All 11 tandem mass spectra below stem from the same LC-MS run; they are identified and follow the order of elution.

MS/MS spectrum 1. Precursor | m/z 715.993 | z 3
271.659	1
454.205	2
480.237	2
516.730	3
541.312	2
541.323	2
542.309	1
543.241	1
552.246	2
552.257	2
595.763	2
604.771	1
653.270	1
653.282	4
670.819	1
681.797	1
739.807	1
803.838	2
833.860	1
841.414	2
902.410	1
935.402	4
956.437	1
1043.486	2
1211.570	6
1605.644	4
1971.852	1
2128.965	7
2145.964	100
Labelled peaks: 541.312 (y5), 841.414 (y8 +GDQ), 956.437 (y9 +D), 1043.486 (y10 +S), 1211.570 (y12 +PA), 833.860 (y16^2), 902.410 (y17^2 +H), 480.237 (b4), 935.402 (b8), 516.730 (b9^2 +P), 552.246 (b10^2 +A), 595.763 (b11^2 +S), 653.282 (b12^2 +D), 681.797 (b13^2 +G), 1605.644 (b15 +DQ), 1971.852 (b19), 543.241 (b10-H2O^2), 2145.964 (prec)
Match: RGEHPDDQPASDGDQPPATR, probability 0.99
Measured neutral mass: 2144.957 Da

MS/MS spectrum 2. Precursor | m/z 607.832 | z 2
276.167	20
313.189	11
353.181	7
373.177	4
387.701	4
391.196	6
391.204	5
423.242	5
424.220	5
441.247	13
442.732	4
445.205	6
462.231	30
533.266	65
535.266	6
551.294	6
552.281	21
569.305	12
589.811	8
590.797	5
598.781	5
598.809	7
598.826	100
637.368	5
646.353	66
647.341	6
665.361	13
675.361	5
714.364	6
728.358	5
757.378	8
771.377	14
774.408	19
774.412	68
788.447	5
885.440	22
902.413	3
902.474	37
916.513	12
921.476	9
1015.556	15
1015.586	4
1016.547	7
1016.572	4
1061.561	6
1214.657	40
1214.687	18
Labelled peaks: 276.167 (y2 +TR), 391.196 (y3 +D), 462.231 (y4 +A), 533.266 (y5 +A), 646.353 (y6 +L), 774.412 (y7 +Q), 902.474 (y8 +Q), 1015.556 (y9 +L), 313.189 (b3 +QAL), 441.247 (b4 +Q), 569.305 (b5 +Q), 445.205 (y4-NH3), 757.378 (y7-NH3), 885.440 (y8-NH3), 442.732 (y8-H2O^2), 424.220 (b4-NH3), 551.294 (b5-H2O), 552.281 (b5-NH3), 665.361 (b6-NH3), 921.476 (b9-H2O), 598.826 (prec-H2O^2), 1214.657 (prec)
Match: QALQQLAADTR, probability 0.99
Measured neutral mass: 1213.649 Da

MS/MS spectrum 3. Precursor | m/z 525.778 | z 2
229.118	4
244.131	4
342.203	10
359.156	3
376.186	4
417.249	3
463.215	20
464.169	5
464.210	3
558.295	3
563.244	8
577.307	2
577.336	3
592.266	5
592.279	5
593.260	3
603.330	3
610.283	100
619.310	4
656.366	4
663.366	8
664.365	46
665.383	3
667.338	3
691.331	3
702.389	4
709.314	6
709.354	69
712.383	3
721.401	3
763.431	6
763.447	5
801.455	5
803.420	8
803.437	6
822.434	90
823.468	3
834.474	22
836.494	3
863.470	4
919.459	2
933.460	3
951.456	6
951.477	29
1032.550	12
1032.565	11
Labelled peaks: 376.186 (y3 +NDK), 463.215 (y4 +S), 610.283 (y5 +F), 709.354 (y6 +V), 822.434 (y7 +I), 951.477 (y8 +E), 229.118 (b2 +VE), 342.203 (b3 +I), 244.131 (y2-H2O), 359.156 (y3-NH3), 593.260 (y5-NH3), 933.460 (y8-H2O)
Match: VEIVFSNDK, probability 0.99
Measured neutral mass: 1049.541 Da

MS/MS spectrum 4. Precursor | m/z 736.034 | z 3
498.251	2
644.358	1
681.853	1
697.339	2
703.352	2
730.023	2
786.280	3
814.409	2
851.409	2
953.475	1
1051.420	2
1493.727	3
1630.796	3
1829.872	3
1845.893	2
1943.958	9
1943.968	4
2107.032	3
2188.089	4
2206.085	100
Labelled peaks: 644.358 (y6), 953.475 (y9 +HGD), 1493.727 (y14), 1630.796 (y15 +H), 851.409 (y16^2 +A), 1943.958 (y18 +LE), 2107.032 (y19 +Y), 814.409 (b7), 1845.893 (b17), 730.023 (prec-H2O^3), 2206.085 (prec)
Match: VYLEAHTPLNDHGDPSVVDK, probability 0.90
Measured neutral mass: 2205.080 Da

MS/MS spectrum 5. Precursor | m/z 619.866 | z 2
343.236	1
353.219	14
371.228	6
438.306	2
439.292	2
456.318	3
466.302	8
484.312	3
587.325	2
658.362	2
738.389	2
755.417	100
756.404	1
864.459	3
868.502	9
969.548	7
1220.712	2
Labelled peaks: 587.325 (y5), 658.362 (y6 +A), 755.417 (y7 +P), 868.502 (y8 +I), 969.548 (y9 +T), 371.228 (b4), 484.312 (b5 +I), 738.389 (y7-NH3), 353.219 (b4-H2O), 466.302 (b5-H2O), 343.236 (a4), 456.318 (a5)
Match: GVLTIPANAVQR, probability 0.90
Measured neutral mass: 1237.717 Da

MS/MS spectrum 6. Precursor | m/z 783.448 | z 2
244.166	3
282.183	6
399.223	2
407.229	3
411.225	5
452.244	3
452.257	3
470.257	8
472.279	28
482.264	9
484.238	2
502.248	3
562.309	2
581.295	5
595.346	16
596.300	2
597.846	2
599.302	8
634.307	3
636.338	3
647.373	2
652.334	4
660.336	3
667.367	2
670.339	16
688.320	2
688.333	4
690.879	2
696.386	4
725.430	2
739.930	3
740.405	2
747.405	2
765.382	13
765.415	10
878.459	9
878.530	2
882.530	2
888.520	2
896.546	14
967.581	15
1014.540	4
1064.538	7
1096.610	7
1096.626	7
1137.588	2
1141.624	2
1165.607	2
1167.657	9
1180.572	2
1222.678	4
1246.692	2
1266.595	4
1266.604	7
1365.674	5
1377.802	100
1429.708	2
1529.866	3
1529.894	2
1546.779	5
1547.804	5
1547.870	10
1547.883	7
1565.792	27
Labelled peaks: 472.279 (y4), 896.546 (y8), 967.581 (y9 +A), 1096.626 (y10 +E), 1167.657 (y11 +A), 1377.802 (y13 +PI), 739.930 (y14^2 +T), 399.223 (b4), 470.257 (b5 +A), 599.302 (b6 +E), 670.339 (b7 +A), 878.530 (y8-H2O), 452.244 (b5-H2O), 581.295 (b6-H2O), 652.334 (b7-H2O), 765.415 (b8-H2O), 282.183 (int. PIA), 411.225 (int. PIAE), 595.346 (int. PIAEAI)
Match: STPIAEAIPTIPLDK, probability 0.99
Measured neutral mass: 1564.881 Da

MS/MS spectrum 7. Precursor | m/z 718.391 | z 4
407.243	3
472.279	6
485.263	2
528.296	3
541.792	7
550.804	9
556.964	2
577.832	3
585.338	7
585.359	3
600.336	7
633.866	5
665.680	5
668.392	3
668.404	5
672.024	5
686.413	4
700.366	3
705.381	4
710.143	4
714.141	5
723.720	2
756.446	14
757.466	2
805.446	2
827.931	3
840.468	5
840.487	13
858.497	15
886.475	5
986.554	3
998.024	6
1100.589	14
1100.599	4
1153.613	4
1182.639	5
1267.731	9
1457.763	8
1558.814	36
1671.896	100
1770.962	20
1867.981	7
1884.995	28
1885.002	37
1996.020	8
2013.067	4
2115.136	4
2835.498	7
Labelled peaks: 1457.763 (y12), 1558.814 (y13 +T), 1671.896 (y14 +I), 1770.962 (y15 +V), 1885.002 (y16 +N), 2013.067 (y17 +Q), 705.381 (y18^3 +T), 472.279 (b4), 585.359 (b5 +L), 686.413 (b6 +T), 858.497 (b8 +AT), 986.554 (b9 +Q), 1100.599 (b10 +N), 550.804 (b10^2), 600.336 (b11^2 +V), 723.720 (b19^3), 827.931 (y14-NH3^2), 1867.981 (y16-NH3), 998.024 (y17-H2O^2), 668.392 (b6-H2O), 840.487 (b8-H2O), 485.263 (b9-NH3^2), 541.792 (b10-H2O^2), 1182.639 (b11-NH3), 714.141 (prec-NH3^4)
Match: KITELTATQNVITNELERNEELAIK, probability 0.90
Measured neutral mass: 2869.535 Da

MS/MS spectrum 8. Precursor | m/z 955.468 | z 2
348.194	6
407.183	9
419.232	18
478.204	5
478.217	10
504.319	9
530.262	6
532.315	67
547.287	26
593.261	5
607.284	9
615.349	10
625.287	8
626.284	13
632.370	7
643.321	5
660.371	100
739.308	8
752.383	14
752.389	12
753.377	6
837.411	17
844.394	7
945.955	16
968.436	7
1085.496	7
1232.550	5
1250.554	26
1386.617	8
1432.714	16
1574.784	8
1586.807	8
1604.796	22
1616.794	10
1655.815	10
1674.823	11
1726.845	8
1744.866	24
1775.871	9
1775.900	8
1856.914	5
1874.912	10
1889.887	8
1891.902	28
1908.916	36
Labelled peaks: 407.183 (y4), 478.217 (y5 +A), 625.287 (y6 +F), 968.436 (y9 +DLD), 1250.554 (y12 +PGQ), 348.194 (b3 +AYI), 419.232 (b4 +A), 532.315 (b5 +L), 660.371 (b6 +Q), 1432.714 (b13), 1604.796 (b15 +AT), 607.284 (y6-H2O), 1232.550 (y12-H2O), 1586.807 (b15-H2O), 1674.823 (b16-NH3), 1744.866 (b17-H2O), 504.319 (a5), 626.284 (int. PGQDLD)
Match: AYIALQPGQDLDFATSAE, probability 0.99
Measured neutral mass: 1908.921 Da

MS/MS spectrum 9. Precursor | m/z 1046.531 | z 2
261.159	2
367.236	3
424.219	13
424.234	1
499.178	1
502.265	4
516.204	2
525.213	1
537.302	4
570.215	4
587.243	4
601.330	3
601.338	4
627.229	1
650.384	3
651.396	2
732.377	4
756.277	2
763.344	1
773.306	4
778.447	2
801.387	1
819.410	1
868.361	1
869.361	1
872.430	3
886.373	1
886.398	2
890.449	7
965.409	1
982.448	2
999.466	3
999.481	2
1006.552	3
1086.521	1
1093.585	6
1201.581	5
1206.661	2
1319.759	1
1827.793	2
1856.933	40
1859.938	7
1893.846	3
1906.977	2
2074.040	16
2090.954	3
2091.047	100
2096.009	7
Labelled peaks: 261.159 (y2 +NK), 424.219 (y3 +Y), 537.302 (y4 +I), 650.384 (y5 +L), 778.447 (y6 +Q), 1006.552 (y8 +DL), 1093.585 (y9 +S), 1206.661 (y10 +I), 1319.759 (y11 +L), 1906.977 (y17), 516.204 (b5), 587.243 (b6 +A), 773.306 (b8 +GE), 886.398 (b9 +L), 999.481 (b10 +I), 1086.521 (b11 +S), 499.178 (b5-NH3), 570.215 (b6-NH3), 627.229 (b7-NH3), 756.277 (b8-NH3), 869.361 (b9-NH3), 982.448 (b10-NH3)
Match: NATDNAGELISDLQLIYNK, probability 0.99
Measured neutral mass: 2091.047 Da

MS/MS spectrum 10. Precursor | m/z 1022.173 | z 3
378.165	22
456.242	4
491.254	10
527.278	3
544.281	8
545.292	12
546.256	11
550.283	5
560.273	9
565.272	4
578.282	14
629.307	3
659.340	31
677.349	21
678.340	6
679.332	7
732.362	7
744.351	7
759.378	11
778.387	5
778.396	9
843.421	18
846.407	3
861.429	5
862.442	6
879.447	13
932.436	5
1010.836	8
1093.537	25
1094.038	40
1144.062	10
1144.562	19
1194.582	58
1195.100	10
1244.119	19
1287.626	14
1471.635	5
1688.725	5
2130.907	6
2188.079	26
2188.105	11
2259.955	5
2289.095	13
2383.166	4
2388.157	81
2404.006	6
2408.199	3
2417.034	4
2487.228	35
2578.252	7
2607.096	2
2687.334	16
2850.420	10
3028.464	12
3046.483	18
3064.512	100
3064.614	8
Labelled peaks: 1093.537 (y18^2), 1144.062 (y19^2 +T), 2388.157 (y20 +T), 1194.582 (y20^2), 2487.228 (y21 +V), 1244.119 (y21^2), 1287.626 (y22^2 +S), 2687.334 (y23 +L), 2850.420 (y24 +Y), 378.165 (b3 +VDY), 491.254 (b4 +L), 578.282 (b5 +S), 677.349 (b6 +V), 778.396 (b7 +T), 879.447 (b8 +T), 560.273 (b5-H2O), 659.340 (b6-H2O), 861.429 (b8-H2O), 3064.512 (prec), 1094.038 (y18^2 M+1), 1144.562 (y19^2 M+1)
Match: VDYLSVTTPYGISVSDWIEQTYPKM[Oxidation]R, probability 0.90
Measured neutral mass: 3063.497 Da

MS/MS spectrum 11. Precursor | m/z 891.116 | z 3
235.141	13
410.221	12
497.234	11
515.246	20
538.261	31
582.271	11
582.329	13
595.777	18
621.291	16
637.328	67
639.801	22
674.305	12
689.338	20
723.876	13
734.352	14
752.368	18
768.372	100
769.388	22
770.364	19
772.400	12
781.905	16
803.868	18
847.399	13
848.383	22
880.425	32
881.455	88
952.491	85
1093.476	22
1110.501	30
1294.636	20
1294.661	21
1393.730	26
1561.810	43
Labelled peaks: 538.261 (y4), 637.328 (y5 +V), 768.372 (y6 +M), 881.455 (y7 +I), 952.491 (y8 +A), 1294.636 (y12), 1393.730 (y13 +V), 1561.810 (y15 +PA), 752.368 (b6), 880.425 (b7 +Q), 1110.501 (b9 +ET), 723.876 (y14-H2O^2), 772.400 (y15-H2O^2), 734.352 (b6-H2O), 1093.476 (b9-NH3), 235.141 (a2), 497.234 (int. PAVGDG)
Match: YVVENFQETPAVGDGLAIMVEAYR, probability 0.90
Measured neutral mass: 2670.326 Da

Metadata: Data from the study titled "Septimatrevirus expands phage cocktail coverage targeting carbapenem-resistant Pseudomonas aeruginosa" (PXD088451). The enzyme used for digestion was trypsin. The spectra were recorded on timsTOF HT.